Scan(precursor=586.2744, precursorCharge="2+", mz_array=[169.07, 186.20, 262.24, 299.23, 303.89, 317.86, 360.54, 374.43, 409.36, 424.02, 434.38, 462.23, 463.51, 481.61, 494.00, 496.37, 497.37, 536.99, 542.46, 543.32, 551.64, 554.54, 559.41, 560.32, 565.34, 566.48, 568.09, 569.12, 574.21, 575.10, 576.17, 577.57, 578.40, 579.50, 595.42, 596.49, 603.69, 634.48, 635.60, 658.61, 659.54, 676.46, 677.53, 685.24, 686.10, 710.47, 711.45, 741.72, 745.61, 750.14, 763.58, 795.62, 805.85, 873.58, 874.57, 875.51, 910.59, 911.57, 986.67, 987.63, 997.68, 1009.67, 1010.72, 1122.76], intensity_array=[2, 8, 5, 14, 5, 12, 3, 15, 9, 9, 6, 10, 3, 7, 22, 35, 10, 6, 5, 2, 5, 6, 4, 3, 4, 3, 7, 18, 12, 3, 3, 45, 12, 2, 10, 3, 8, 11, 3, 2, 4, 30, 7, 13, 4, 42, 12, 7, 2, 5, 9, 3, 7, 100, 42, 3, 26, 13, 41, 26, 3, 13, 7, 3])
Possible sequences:
- GQIYDVSM(+15.99)SR: very high
Precursor mass error: +0.3 ppm | Share of listed intensity explained: 70% | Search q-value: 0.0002 | Order not shown by the fragments: G1-Q2
Fragment matches: 169.07 b2-17; 186.20 b2; 262.24 y2; 299.23 b3; 409.36 y3; 434.38 a4; 462.23 b4; 494.00 y8(2+); 496.37 y4; 497.37 y4 M+1; 559.41 b5-18; 577.57 precursor-18(2+); 595.42 y5; 596.49 y5 M+1; 658.61 b6-18; 659.54 b6-17; 676.46 b6; 677.53 b6 M+1; 710.47 y6; 711.45 y6 M+1; 745.61 b7-18; 763.58 b7; 873.58 y7; 874.57 y7 M+1; 910.59 b8; 911.57 b8 M+1; 986.67 y8; 987.63 y8 M+1; 997.68 b9

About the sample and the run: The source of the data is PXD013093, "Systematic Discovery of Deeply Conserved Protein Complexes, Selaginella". The sample material stems from Selaginella moellendorffii. Sample conditions: run type: fraction series; material: green tissue; extract: native protein extract, size exclusion chromatography; fraction: SEC fraction 12. Digestion was done with trypsin. Instrument | Orbitrap Fusion Lumos. The fragment scans are low resolution (about ±0.5 m/z).